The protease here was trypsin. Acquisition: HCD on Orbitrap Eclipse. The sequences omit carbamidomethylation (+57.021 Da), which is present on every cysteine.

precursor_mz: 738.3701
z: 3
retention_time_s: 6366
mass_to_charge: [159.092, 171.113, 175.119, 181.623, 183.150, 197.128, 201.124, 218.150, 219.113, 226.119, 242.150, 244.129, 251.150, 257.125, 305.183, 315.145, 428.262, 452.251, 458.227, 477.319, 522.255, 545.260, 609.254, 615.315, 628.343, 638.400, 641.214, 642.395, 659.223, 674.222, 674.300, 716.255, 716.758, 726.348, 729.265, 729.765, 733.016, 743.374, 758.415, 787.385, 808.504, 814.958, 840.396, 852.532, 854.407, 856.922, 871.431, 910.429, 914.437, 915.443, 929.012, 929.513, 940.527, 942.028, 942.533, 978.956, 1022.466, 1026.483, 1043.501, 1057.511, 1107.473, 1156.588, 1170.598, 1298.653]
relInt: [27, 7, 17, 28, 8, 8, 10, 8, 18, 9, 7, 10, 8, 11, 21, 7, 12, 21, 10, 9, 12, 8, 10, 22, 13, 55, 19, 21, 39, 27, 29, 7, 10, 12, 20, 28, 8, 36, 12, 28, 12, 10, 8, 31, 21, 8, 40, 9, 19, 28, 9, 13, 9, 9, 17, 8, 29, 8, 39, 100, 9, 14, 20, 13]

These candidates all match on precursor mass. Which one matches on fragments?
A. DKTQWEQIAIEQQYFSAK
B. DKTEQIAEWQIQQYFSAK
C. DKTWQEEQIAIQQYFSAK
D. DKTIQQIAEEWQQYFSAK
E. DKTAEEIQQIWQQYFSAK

DKTAEEIQQIWQQYFSAK, listed as E.

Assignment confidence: 0.99
Assigned peaks: 218.150 = y2, 305.183 = y3, 452.251 = y4, 615.315 = y5, 743.374 = y6, 871.431 = y7, 1057.511 = y8, 1170.598 = y9, 1298.653 = y10, 244.129 = b2, 545.260 = b5, 674.300 = b6, 787.385 = b7, 915.443 = b8, 458.227 = b8(2+), 1043.501 = b9, 522.255 = b9(2+), 1156.588 = b10, 201.124 = y2-NH3, 726.348 = y6-NH3, 854.407 = y7-NH3, 226.119 = b2-H2O, 1026.483 = b9-NH3, 242.150 = IQ internal, 257.125 = QQ internal, 315.145 = WQ internal, 159.092 = Imm-W